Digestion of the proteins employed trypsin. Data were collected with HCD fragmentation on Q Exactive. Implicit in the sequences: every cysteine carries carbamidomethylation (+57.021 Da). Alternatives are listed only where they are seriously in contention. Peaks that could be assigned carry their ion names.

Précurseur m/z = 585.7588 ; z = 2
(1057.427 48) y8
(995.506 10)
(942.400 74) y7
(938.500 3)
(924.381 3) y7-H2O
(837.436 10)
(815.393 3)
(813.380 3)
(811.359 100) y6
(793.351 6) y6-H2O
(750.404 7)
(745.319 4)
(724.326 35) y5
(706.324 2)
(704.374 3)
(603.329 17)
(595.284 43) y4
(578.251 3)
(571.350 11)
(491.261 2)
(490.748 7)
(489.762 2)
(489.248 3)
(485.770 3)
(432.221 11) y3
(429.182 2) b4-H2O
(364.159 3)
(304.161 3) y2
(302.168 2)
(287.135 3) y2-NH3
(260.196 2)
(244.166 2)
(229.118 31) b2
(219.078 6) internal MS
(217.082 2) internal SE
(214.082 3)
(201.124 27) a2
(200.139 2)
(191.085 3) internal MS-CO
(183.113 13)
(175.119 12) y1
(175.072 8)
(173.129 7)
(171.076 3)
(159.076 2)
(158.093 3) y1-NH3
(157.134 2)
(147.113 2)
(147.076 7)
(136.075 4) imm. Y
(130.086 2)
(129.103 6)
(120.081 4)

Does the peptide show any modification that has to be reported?
Modifications to report: none.

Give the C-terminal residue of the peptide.
R, that is, arginine.

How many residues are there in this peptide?
9 amino acid residues.

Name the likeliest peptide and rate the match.
LDMSEYQER - 99%

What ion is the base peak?
The m/z 811.359 peak is y6, meaning the last 6 residues (SEYQER), charge 1+.